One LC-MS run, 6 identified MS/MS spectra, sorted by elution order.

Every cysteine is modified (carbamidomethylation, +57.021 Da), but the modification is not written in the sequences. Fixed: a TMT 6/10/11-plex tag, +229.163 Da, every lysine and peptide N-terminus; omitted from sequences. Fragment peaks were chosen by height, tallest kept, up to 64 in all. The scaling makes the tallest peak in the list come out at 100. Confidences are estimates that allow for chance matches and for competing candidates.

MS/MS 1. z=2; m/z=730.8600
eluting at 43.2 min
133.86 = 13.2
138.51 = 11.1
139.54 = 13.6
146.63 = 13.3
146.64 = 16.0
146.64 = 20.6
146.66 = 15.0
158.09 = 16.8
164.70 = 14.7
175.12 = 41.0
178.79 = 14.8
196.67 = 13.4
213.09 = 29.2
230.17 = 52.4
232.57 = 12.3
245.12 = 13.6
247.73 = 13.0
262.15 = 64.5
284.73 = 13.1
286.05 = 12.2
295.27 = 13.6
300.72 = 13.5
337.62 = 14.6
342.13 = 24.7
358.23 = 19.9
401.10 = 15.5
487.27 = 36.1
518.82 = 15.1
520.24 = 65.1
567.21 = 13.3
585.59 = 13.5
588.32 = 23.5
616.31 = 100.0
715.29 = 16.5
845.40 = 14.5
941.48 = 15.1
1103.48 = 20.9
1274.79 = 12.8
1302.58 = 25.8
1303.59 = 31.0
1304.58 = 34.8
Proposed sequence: GAEELPDEESR (almost certain)
Molecular formula: C57[13C]4H98N15[15N]O25
Precursor error: +4.2 ppm
Measured neutral mass: 1459.705 Da
Peak identities: 158.09 y1-NH3, 175.12 y1, 213.09 PD internal, 230.17 tag ion, 245.12 y2-NH3, 262.15 y2, 342.13 PDE internal, 358.23 b2, 487.27 b3, 520.24 y4, 588.32 a4, 616.31 b4, 715.29 y6-NH3, 845.40 y7, 941.48 b7, 1103.48 y9

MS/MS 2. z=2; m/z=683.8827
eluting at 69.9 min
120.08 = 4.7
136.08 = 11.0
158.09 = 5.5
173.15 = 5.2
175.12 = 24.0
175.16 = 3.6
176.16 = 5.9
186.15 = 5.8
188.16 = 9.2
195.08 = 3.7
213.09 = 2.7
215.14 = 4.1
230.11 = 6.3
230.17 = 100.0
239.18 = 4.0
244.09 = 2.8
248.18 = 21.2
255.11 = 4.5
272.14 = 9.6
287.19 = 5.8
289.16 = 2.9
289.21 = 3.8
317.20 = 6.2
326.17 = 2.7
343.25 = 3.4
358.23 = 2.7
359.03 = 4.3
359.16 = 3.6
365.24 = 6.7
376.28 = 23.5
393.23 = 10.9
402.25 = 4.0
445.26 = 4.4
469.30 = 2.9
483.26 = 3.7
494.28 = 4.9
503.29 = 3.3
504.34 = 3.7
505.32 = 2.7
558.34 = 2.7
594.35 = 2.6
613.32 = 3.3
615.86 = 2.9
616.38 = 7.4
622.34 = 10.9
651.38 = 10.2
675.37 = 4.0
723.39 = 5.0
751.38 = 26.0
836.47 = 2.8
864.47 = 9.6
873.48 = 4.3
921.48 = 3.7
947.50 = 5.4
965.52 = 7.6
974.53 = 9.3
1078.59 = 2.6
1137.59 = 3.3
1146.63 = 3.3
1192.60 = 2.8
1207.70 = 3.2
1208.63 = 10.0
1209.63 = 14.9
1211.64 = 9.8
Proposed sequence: YTQELTLNR (almost certain)
Molecular formula: C57[13C]4H100N15[15N]O19
Precursor error: +3.9 ppm
Measured neutral mass: 1365.751 Da
Peak identities: 136.08 imm. Y, 158.09 y1-NH3, 175.12 y1, 230.17 tag ion, 272.14 y2-NH3, 289.16 y2, 359.16 TQE internal, 365.24 a1, 393.23 b1, 402.25 y3, 494.28 b2, 503.29 y4, 594.35 a3, 616.38 y5, 622.34 b3, 675.37 p-NH3++, 723.39 a4, 751.38 b4, 836.47 a5, 864.47 b5, 873.48 y7, 947.50 b6-H2O, 965.52 b6, 974.53 y8, 1078.59 b7

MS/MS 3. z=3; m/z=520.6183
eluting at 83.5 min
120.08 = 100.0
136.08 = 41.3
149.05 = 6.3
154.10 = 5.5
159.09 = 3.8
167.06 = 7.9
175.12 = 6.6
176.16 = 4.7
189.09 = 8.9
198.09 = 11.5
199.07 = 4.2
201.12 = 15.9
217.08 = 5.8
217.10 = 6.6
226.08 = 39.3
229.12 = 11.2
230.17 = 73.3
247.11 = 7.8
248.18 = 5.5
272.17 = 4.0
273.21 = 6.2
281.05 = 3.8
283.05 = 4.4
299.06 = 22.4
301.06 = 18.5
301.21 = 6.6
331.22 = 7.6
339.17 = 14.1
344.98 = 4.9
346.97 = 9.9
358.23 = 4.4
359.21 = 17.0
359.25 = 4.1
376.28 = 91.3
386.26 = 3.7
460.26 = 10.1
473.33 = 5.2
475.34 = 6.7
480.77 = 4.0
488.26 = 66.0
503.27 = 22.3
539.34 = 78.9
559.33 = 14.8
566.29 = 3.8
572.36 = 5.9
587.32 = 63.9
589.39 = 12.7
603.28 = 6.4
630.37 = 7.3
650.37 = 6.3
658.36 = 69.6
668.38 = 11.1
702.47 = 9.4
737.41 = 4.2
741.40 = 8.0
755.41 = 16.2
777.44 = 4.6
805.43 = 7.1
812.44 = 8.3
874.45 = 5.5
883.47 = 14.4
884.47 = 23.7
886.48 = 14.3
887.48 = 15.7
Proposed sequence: EEVAFSEYK (almost certain)
Molecular formula: C66[13C]8H112N12[15N]2O22
Precursor error: +2.9 ppm
Measured neutral mass: 1558.833 Da
Peak identities: 120.08 imm. F, 136.08 imm. Y, 189.09 SE-CO internal, 199.07 SE-H2O internal, 201.12 EV-CO internal, 217.08 SE internal, 229.12 EV internal, 230.17 tag ion, 331.22 a1, 359.21 b1, 359.25 y1-NH3, 376.28 y1, 460.26 a2, 488.26 b2, 539.34 y2, 559.33 a3, 587.32 b3, 630.37 a4, 650.37 y3-H2O, 658.36 b4, 668.38 y3, 737.41 y4-H2O, 755.41 y4, 777.44 a5, 805.43 b5, 874.45 b6-H2O, 884.47 y5-H2O

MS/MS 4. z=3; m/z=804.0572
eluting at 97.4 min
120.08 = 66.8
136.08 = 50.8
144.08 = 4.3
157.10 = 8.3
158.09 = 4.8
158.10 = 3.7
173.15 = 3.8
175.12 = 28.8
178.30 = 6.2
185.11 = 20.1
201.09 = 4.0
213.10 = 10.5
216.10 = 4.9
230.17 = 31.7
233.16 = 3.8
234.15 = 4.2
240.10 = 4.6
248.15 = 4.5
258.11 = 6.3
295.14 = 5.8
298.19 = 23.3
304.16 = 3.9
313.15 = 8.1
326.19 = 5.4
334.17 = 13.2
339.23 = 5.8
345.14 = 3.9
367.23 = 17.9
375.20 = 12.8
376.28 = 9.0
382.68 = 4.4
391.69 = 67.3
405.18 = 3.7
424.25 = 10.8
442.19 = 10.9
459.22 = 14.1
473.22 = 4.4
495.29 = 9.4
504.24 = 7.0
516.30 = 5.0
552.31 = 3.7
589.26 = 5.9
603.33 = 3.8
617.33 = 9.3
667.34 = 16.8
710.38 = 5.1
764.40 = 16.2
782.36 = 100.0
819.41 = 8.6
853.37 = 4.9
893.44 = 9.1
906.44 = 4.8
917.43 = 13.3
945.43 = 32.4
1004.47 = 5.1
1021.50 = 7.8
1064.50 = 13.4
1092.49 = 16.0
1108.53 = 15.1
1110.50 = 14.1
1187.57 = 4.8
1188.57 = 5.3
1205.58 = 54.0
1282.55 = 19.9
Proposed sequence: HGAGDDYFIPSQEFLEAER (almost certain)
Molecular formula: C105[13C]4H157N26[15N]O35
Precursor error: +2.4 ppm
Measured neutral mass: 2409.150 Da
Peak identities: 120.08 imm. F, 136.08 imm. Y, 158.09 y1-NH3, 175.12 y1, 201.09 EA internal, 216.10 SQ internal, 230.17 tag ion, 240.10 QE-H2O internal, 248.15 b3++, 258.11 QE internal, 295.14 PSQ-H2O internal, 304.16 y2, 313.15 PSQ internal, 334.17 b5++, 339.23 a1, 345.14 SQE internal, 367.23 b1, 375.20 y3, 382.68 b6-H2O++, 391.69 b6++, 405.18 QEF internal, 424.25 b2, 442.19 PSQE internal, 473.22 b7++, 495.29 b3, 504.24 y4, 552.31 b4, 589.26 PSQEF internal, 617.33 y5, 667.34 b5, 764.40 y6, 782.36 b6, 893.44 y7, 917.43 a7, 945.43 b7, 1004.47 y8-NH3, 1021.50 y8, 1064.50 a8, 1092.49 b8, 1108.53 y9, 1187.57 b9-H2O, 1188.57 b9-H2O isotope, 1205.58 b9

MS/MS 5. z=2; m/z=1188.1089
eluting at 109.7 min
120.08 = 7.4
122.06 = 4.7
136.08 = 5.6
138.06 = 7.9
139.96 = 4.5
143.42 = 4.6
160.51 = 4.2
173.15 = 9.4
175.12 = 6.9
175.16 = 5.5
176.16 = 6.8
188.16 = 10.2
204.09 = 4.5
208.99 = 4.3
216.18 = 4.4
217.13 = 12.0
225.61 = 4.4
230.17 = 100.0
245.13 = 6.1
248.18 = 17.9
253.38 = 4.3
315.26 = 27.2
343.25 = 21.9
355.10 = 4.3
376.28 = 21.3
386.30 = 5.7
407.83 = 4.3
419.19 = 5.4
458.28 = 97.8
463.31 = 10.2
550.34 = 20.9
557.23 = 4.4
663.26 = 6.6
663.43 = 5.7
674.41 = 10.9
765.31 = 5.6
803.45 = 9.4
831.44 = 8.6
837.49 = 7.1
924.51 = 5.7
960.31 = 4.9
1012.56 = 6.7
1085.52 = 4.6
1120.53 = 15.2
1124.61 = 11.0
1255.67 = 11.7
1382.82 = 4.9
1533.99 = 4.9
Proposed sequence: LDPFESSDPFSSSSISSK (almost certain)
Molecular formula: C99[13C]8H165N21[15N]2O37
Precursor error: +3.6 ppm
Measured neutral mass: 2374.203 Da
Peak identities: 120.08 imm. F, 217.13 PF-CO internal, 230.17 tag ion, 245.13 PF internal, 315.26 a1, 343.25 b1, 376.28 y1, 419.19 PFSS internal, 458.28 b2, 463.31 y2, 550.34 y3, 663.26 PFESSD internal, 663.43 y4, 803.45 a5, 831.44 b5, 837.49 y6, 1120.53 b8, 1255.67 y10

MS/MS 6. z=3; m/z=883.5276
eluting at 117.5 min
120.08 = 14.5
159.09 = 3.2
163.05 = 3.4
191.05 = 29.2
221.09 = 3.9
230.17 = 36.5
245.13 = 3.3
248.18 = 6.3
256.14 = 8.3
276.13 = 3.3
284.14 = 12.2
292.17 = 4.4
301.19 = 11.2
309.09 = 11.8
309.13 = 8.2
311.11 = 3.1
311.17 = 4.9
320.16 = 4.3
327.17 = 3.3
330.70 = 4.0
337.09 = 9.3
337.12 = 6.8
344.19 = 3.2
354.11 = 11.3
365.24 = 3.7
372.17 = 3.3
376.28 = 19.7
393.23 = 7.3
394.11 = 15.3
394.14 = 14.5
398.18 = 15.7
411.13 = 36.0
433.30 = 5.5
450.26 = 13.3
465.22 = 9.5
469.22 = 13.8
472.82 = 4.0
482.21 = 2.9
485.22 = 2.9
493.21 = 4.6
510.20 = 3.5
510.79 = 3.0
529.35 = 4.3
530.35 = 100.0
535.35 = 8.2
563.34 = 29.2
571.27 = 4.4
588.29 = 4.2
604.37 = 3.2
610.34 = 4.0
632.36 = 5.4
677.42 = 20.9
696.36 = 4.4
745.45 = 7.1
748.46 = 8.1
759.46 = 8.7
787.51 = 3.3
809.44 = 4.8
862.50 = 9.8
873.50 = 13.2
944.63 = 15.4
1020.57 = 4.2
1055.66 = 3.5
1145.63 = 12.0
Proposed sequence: YGLPVNFQAMLLQPNKK (almost certain)
Molecular formula: C115[13C]12H205N26[15N]3O29S
Precursor error: +4.4 ppm
Measured neutral mass: 2647.561 Da
Peak identities: 120.08 imm. F, 230.17 tag ion, 311.17 PVN internal, 365.24 a1, 376.28 y1, 393.23 b1, 450.26 b2, 472.82 y4++, 535.35 a3, 563.34 b3, 759.46 b5, 873.50 b6, 944.63 y4, 1020.57 b7, 1055.66 y5-NH3

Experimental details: Sample species: Mus musculus. Experimental condition: material: spinal cord, Triton X-100 insoluble fraction; extract: 0.5% Triton X-100 insoluble fraction. Cleavage enzyme: trypsin. Source instrument: Orbitrap Fusion Lumos.